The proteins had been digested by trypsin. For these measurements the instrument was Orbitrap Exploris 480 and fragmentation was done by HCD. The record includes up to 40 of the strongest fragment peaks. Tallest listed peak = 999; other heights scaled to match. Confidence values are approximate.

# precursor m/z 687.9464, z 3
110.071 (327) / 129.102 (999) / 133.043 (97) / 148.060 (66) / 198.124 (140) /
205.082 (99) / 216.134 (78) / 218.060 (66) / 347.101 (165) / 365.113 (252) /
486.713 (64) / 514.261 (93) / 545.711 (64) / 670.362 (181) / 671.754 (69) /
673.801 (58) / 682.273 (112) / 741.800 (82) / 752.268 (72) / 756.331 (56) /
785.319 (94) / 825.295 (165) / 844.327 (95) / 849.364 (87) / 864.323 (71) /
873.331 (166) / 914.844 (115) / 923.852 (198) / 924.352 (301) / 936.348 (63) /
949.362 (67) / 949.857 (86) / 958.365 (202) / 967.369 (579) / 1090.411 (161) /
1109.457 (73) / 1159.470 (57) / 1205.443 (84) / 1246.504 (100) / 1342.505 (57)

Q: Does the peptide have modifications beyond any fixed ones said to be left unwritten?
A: Yes; carbamidomethylation on C7 and carbamidomethylation on C16.

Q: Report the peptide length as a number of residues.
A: The peptide is 18 residues long.

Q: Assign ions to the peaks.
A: y1 +E (148.060), y2 +G (205.082), y3 +C[Carbamidomethyl] (365.113), y7 (825.295), y9 +HQ (1090.411), y9++ (545.711), y10 +D (1205.443), y11 +H (1342.505), y11++ (671.754), y15++ (873.331), y16++ +T (923.852), y17++ +S (967.369), b2 +KS (216.134), b9++ (486.713), b13++ (756.331), b15++ +GE (849.364), y3-H2O (347.101), y15-H2O++ (864.323), y16-H2O++ (914.844), y17-H2O++ (958.365), b2-H2O (198.124), p-NH3+++ (682.273), C[Carbamidomethyl]G internal (218.060), imm(H) (110.071), imm(C(cam)) (133.043), y16++ 13C (924.352)

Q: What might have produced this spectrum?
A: KSTGSVC[Carbamidomethyl]HDHQHHGEC[Carbamidomethyl]GE
Confidence: very strong, 99%

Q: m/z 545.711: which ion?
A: The ion y9++ gives the peak at m/z 545.711; it corresponds to the last 9 residues (HQHHGECGE), charge 2+.

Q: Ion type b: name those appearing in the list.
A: b2, b9, b13 and b15.